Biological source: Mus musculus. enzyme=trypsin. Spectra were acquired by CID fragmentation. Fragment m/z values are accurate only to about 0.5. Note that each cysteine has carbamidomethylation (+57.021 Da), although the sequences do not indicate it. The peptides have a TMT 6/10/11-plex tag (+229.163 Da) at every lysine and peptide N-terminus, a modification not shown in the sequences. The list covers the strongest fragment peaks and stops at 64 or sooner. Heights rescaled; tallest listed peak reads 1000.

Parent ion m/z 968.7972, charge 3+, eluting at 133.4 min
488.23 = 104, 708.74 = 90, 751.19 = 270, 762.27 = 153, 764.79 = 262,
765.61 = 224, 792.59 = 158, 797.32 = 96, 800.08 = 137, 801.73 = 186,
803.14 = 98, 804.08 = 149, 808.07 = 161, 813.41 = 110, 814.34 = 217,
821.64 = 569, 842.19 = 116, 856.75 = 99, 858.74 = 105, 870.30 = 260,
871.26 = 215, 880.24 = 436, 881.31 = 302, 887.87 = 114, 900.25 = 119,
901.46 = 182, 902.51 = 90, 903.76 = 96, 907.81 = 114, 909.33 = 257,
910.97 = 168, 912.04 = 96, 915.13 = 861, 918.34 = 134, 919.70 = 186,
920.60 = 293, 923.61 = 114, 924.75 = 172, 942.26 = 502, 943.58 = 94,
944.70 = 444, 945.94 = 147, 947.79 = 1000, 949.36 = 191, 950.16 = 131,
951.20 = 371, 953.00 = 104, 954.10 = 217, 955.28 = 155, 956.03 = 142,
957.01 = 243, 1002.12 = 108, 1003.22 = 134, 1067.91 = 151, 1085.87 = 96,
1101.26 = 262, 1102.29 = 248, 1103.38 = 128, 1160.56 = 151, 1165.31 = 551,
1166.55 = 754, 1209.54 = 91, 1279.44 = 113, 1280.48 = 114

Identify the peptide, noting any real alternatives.
  EEPVLT[Phospho]PIDEGHLPM[Oxidation]INQDEFR (confident)

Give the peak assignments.
- b2, 488.23
- b5, 797.32
- y13^2, 801.73
- b13-98^2, 821.64
- b14-98^2 or b13^2, 870.30
- y15^2, 915.13
- b15-98^2, 943.58
- y9, 1165.31

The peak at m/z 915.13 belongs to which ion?
The ion y15^2 accounts for m/z 915.13: the last 15 residues (IDEGHLPMINQDEFR), charge 2+.

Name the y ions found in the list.
y9, y13 and y15.

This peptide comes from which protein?
Protein kinase C eta type (Prkch, P23298), residues 651 to 672.